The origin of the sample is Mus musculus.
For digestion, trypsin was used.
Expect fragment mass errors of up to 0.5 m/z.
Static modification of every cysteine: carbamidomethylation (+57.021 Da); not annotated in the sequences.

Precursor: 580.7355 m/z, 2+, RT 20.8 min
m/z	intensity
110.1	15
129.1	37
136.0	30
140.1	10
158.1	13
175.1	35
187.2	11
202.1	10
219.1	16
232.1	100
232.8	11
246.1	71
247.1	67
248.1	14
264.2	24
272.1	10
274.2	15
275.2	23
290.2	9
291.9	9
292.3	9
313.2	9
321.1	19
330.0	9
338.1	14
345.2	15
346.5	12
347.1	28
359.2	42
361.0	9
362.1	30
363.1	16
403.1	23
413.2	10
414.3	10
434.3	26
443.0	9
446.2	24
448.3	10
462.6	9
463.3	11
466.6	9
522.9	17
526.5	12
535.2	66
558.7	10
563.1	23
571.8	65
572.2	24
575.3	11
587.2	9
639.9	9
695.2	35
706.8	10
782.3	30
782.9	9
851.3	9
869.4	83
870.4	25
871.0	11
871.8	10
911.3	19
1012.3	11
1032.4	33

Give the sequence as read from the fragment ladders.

Since the precursor at m/z 580.7355 has charge 2+, its neutral mass is 1159.456 Da.

y fragments, read from the C-terminus, starting with one water and one proton (19.018):
y1 175.1: +156.1 = R
y2 232.1: +57.0 = G
y3 347.1: +115.0 = D
y4 434.3: +87.2 = S
y5 535.2: +100.9 = T
y6 695.2: +160.0 = C(+57.02)
y7 782.3: +87.1 = S
y8 869.4: +87.1 = S
y9 1032.4: +163.0 = Y
Step from the final y ion to the whole peptide (MH+): 128.1 = K/Q

Peptide: QYSSCTSDGR | calculated mass: 1159.456 Da. The masses do not tell K from Q, so that choice is not read from the ladders.

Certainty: confident
Interpreted peaks: 175.1 -> y1 | 232.1 -> y2 | 347.1 -> y3 | 434.3 -> y4 | 535.2 -> y5 | 695.2 -> y6 | 782.3 -> y7 | 869.4 -> y8 | 1032.4 -> y9 | 292.3 -> b2 | 158.1 -> y1-NH3 | 851.3 -> y8-H2O | 274.2 -> b2-H2O | 275.2 -> b2-NH3 | 362.1 -> b3-NH3 | 911.3 -> b8-H2O | 264.2 -> a2 | 571.8 -> precursor-H2O++ | 136.0 -> immonium Y | 870.4 -> y8 isotope